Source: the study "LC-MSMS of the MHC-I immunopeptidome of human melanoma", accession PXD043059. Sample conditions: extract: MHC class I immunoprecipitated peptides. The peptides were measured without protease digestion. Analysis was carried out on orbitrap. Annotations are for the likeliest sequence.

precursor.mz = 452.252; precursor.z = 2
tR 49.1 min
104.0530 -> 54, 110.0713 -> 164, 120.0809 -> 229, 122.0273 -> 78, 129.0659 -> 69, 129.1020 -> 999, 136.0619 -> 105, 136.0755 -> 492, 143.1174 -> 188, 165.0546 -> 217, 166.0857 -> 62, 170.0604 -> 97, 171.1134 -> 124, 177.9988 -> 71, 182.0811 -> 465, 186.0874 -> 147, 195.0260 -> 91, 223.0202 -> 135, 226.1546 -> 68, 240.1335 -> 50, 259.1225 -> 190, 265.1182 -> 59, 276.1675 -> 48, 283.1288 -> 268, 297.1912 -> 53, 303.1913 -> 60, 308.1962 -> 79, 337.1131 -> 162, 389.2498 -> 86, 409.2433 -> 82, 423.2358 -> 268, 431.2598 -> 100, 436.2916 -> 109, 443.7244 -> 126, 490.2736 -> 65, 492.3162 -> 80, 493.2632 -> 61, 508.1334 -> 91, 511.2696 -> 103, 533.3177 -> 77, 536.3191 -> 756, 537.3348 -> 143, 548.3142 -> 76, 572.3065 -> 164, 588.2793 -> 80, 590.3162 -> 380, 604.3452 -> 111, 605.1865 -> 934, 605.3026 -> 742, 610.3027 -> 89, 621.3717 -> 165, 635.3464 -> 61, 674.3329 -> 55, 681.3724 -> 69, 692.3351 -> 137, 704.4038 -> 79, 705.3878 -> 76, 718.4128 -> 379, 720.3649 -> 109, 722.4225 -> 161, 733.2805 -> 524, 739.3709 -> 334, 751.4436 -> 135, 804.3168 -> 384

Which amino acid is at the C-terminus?
Y, that is, tyrosine.

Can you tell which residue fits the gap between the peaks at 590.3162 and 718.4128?
Measured gap 128.0966 versus residue mass 128.0950: a match to lysine (K).

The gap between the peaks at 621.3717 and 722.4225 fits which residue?
Delta = 101.0508; match: threonine (T) (residue mass 101.0477).

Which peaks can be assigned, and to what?
Y immonium	136.0755
y1	182.0811
b2	186.0874
y2-18	265.1182
y2	283.1288
PPL internal	308.1962
PPLT internal	409.2433
KPPL internal	436.2916
b5-18	490.2736
y4	493.2632
y5-18	572.3065
y5	590.3162
b6-17	604.3452
b6	621.3717
b7-18	704.4038
b7-17	705.3878
y6	718.4128
b7	722.4225

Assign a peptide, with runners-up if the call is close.
GQKPPLTY (confident, 99%)